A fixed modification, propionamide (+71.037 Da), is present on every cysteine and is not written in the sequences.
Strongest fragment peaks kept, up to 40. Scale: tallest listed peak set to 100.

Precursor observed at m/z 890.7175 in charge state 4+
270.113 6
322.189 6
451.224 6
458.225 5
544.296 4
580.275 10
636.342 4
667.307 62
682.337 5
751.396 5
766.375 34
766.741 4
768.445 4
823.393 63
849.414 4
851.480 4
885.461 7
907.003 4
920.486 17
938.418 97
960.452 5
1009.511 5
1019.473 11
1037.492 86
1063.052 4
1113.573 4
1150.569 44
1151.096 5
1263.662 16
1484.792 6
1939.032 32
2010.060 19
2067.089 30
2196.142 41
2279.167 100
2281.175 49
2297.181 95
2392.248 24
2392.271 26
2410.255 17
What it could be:
- APVGEVENYVIVLTHFAVAGETILVDGVSEEFR | 99%
Modified residues: none
Chemical formula: C162H251N39O51
Calculated mass: 3558.8246 Da
Explained intensity: 85%
Bond coverage: 17 of 32
Observed mass: 3558.841 Da
Annotation: y2 (322.189), y3 (451.224), y4 (580.275), y5 (667.307), b7 (682.337), y6 (766.375), y7 (823.393), b17(2+) (920.486), y8 (938.418), y9-H2O (1019.473), y9 (1037.492), y10 (1150.569), y11 (1263.662), b14 (1484.792), b18 (1939.032), b19 (2010.060), b20 (2067.089), b21 (2196.142), b22-H2O (2279.167), b22 (2297.181), b23-H2O (2392.248), b23 (2410.255)

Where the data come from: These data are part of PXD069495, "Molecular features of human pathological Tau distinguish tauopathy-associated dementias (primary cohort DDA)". Organism of origin: Homo sapiens. Experimental condition: material: cerebral cortex; clinical group: chronic traumatic encephalopathy; extract: sarkosyl-insoluble fraction. Digested with trypsin. Mass spectrometer used: timsTOF Pro.